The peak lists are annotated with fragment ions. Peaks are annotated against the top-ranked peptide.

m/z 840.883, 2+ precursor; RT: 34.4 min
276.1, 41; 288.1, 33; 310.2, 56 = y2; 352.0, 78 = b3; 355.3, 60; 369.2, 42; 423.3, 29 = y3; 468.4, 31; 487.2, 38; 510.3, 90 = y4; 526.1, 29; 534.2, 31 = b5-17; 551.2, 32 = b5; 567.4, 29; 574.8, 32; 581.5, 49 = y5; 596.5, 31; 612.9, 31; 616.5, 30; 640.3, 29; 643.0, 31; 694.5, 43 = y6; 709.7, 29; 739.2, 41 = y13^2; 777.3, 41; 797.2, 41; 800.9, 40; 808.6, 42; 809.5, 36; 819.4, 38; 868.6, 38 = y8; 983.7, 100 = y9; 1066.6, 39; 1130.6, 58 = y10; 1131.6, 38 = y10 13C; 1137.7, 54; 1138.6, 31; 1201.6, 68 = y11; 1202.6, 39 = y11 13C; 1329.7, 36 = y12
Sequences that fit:
- FGM(+15.99)QAM(+15.99)DSSLASLYK [0.99]
Formula: C72H113N17O25S2 | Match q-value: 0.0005 | Residues whose order the peaks leave open: F1-G2, Y14-K15

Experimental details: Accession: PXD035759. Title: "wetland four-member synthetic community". Cell pellets lysed in SDS/DTT buffer at 60 °C, TCA/acetone precipitation, filter-aided sample preparation with Trypsin/LysC digestion; 2D-LC-MS/MS, label-free, on an Orbitrap instrument. Recorded for this sample: organism: Ruminiclostridium cellulolyticum + Desulfovibrio vulgaris + Methanospirillum hungatei + Methanosaeta concilii; strain: H10 + Hildenborough + JF-1 + GP6; material: cells (quad-culture cell pellet); medium: modified VM medium with 10 g/L cellulose. Cleaved with trypsin. How were the spectra acquired? On LTQ Orbitrap Elite, using HCD. MS2 resolution: low (0.5 m/z tolerance).